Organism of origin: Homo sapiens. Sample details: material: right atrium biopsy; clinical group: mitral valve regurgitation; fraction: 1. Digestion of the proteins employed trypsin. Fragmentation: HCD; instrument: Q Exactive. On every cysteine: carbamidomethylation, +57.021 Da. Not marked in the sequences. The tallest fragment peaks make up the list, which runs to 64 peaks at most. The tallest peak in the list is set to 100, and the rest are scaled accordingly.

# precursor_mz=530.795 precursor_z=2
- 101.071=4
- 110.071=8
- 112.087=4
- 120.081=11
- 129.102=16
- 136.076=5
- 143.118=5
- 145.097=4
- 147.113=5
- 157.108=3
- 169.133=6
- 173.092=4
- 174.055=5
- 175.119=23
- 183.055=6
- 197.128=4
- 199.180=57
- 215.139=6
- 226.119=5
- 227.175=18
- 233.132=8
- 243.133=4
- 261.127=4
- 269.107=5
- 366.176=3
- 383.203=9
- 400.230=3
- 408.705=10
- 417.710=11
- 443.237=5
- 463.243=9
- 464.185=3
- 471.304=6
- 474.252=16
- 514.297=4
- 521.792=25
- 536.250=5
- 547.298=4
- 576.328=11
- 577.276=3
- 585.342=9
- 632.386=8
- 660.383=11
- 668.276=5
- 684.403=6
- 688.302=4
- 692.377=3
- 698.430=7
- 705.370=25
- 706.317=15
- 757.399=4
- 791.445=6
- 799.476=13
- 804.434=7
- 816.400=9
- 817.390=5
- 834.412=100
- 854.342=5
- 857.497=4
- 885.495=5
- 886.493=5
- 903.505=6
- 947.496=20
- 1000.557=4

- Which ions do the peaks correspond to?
  147.113 [y1], 463.243 [y3], 576.328 [y4], 705.370 [y5], 834.412 [y6], 417.710 [y6^2], 947.496 [y7], 474.252 [y7^2], 227.175 [b2], 129.102 [y1-H2O], 816.400 [y6-H2O], 817.390 [y6-NH3], 408.705 [y6-H2O^2], 199.180 [a2], 521.792 [precursor-H2O^2], 215.139 [int. IE-CO], 243.133 [int. IE], 112.087 [immonium R-NH3]

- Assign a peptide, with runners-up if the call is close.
  IIEEICRK
Confidence in the match: almost certain

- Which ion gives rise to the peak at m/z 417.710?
  The peak at m/z 417.710 is assigned to y6^2, which represents the last 6 residues (EEICRK), charge 2+.

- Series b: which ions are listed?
  b2.

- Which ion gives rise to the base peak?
  mz=834.412; ion=y6; description=the last 6 residues (EEICRK), charge 1+

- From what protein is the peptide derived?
  E3 ubiquitin-protein ligase UBR3 (UBR3, Q6ZT12), residues 1152 to 1159.